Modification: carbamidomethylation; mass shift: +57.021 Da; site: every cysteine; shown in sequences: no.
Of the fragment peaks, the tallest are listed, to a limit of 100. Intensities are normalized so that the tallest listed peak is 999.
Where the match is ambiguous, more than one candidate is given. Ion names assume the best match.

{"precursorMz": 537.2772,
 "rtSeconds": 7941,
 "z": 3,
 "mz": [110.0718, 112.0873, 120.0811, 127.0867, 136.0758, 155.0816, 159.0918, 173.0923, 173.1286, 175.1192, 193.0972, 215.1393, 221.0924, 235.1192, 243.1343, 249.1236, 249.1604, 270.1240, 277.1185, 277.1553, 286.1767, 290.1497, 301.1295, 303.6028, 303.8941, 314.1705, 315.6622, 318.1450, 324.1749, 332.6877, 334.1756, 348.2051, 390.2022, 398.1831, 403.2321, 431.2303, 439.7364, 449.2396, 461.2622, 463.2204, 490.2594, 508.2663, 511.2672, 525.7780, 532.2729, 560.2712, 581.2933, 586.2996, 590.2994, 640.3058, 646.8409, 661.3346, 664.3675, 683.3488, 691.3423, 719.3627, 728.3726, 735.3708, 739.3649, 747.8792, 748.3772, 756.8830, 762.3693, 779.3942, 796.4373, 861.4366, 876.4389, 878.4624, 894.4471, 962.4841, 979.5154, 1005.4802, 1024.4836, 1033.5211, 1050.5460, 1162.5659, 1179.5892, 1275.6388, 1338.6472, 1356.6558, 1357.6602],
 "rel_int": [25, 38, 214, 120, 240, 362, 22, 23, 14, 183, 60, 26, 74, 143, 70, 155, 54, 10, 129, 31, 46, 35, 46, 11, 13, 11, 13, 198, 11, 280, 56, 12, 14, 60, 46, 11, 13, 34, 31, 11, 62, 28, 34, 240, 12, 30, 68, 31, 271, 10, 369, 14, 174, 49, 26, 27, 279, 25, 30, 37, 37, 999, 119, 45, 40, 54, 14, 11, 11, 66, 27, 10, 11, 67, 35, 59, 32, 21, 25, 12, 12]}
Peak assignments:
ion	m/z
y1	175.1192
y4	664.3675
y4++	332.6877
y5	779.3942
y5++	390.2022
y6	878.4624
y6++	439.7364
y7	979.5154
y7++	490.2594
y8	1050.5460
y8++	525.7780
y9	1179.5892
y9++	590.2994
y10++	646.8409
y11++	728.3726
y12++	756.8830
b2	155.0816
b3	318.1450
b4	431.2303
b5	560.2712
y3-NH3	461.2622
y4-NH3++	324.1749
y5-NH3	762.3693
y6-NH3	861.4366
y7-NH3	962.4841
y8-NH3	1033.5211
y9-NH3	1162.5659
y9-H2O++	581.2933
y10-NH3	1275.6388
y11-H2O++	719.3627
y12-H2O++	747.8792
y12-NH3++	748.3772
a2	127.0867
a3	290.1497
a4	403.2321
a5	532.2729
int. AT	173.0923
int. GY-CO	193.0972
int. LE-CO	215.1393
int. GY	221.0924
int. LE	243.1343
int. YL-CO	249.1604
int. YL	277.1553
int. LEA	314.1705
int. GYL	334.1756
int. GYLE	463.2204
R-NH3 immonium	112.0873
F immonium	120.0811
Y immonium	136.0758
W immonium	159.0918
Proposed peptides:
* PGYLEATVDWFRR (prob. 99%)
Modifications: none | Calculated monoisotopic mass: 1608.8049 Da | Bond coverage: 10 of 12 | Species: Homo sapiens | Precursor neutral mass: 1608.810 Da | Order taken from the database: W10-R12

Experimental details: The sample analysed here came from Homo sapiens. Recorded for this sample: material: stimulated saliva; extract: LysC and trypsin digest; method: nano-LC C18 reversed phase, Q Exactive HF, top12 DDA HCD. The proteins were cleaved with trypsin. Fragment ions were generated by HCD.